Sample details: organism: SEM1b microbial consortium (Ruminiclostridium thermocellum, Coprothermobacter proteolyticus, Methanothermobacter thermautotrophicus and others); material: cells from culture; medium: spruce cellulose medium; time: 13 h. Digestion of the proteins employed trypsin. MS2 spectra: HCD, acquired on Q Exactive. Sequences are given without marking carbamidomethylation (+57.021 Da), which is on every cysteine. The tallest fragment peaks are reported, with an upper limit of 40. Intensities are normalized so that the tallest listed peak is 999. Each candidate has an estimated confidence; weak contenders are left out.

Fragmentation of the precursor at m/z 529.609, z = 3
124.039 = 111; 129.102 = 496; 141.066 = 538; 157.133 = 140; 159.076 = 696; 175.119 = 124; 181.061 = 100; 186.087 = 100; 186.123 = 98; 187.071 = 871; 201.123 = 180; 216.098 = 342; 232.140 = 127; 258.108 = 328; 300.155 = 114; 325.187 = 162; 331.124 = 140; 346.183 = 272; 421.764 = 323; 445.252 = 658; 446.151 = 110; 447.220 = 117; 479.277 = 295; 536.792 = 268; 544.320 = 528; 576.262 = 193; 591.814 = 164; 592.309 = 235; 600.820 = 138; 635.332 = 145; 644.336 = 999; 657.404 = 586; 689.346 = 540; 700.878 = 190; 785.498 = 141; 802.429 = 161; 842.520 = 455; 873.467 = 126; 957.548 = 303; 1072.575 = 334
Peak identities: 175.119 is y1, 232.140 is y2, 346.183 is y3, 445.252 is y4, 544.320 is y5, 657.404 is y6, 785.498 is y7, 842.520 is y8, 421.764 is y8++, 957.548 is y9, 479.277 is y9++, 1072.575 is y10, 536.792 is y10++, 600.820 is y11++, 644.336 is y12++, 700.878 is y13++, 187.071 is b2, 300.155 is b3, 591.814 is y11-H2O++, 592.309 is y11-NH3++, 635.332 is y12-H2O++, 159.076 is a2, 186.123 is int(GK), 201.123 is int(IS), 216.098 is int(SQ), 331.124 is int(SQD), 446.151 is int(SQDN(deam))
Assignment: GEISQDN(deam)GKLVVNGR
Confidence: secure, 99%
Mods: deamidation on N7
Chemical formula: C65H111N21O25
Calculated mass: 1585.8060 Da
Share of listed intensity explained: 74%
Residues the ladder does not order: G1-E2